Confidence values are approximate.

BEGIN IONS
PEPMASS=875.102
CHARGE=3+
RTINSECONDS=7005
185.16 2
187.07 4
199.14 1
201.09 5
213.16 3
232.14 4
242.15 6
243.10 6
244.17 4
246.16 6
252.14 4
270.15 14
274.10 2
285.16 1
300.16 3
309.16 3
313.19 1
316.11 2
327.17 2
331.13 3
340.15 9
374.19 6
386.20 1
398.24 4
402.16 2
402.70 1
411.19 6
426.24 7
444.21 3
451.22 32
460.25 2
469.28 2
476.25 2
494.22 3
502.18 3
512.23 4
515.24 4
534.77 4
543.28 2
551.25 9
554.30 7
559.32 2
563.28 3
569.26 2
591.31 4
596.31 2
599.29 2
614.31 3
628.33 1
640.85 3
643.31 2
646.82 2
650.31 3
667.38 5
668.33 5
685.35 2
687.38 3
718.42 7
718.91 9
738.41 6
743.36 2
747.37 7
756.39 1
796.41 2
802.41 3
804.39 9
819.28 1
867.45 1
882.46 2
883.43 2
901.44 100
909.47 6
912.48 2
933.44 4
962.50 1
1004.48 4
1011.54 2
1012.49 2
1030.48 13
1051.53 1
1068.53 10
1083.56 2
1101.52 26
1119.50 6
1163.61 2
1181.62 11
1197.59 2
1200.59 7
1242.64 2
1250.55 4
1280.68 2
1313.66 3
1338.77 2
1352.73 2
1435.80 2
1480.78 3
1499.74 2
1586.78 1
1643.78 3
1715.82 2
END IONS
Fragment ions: 246.16: y2 | 476.25: y4 | 563.28: y5 | 650.31: y6 | 747.37: y7 | 374.19: y7++ | 804.39: y8 | 402.70: y8++ | 901.44: y9 | 451.22: y9++ | 1030.48: y10 | 1101.52: y11 | 1200.59: y12 | 1313.66: y13 | 1499.74: y15 | 1586.78: y16 | 1643.78: y17 | 243.10: b2 | 340.15: b3 | 411.19: b4 | 512.23: b5 | 569.26: b6 | 668.33: b7 | 909.47: b9 | 883.43: y9-H2O | 1012.49: y10-H2O | 494.22: b5-H2O | 551.25: b6-H2O | 962.50: b10-H2O | 185.16: internal-LV-CO | 187.07: internal-GE | 201.09: internal-AE | 213.16: internal-LV | 242.15: internal-QL | 252.14: internal-PGP | 270.15: internal-PAT | 274.10: internal-SGE | 285.16: internal-GVQ | 300.16: internal-GEL | 313.19: internal-QLA | 327.17: internal-PATG | 331.13: internal-GSGE | 386.20: internal-TGVQ | 426.24: internal-PATGV | 554.30: internal-PATGVQ
Peptide candidates:
1) (+42.01)-AEPATGVQLAGSGELVAEPGPSSTEAR, probability 99%
Modifications: acetylation on the N-terminus | Backbone bonds with an ion: 21 of 26 | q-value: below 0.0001 | Protein: Scm polycomb group protein like 2 (Scml2, B1AVB1) | Organism: Mus musculus | Measured neutral mass: 2622.284 Da

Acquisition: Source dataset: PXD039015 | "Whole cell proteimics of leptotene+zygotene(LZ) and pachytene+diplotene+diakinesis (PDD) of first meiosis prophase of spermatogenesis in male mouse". The sample was prepared from Mus musculus. The peptides result from digestion with trypsin. Fragmentation was carried out by HCD, with Q Exactive Plus as the instrument.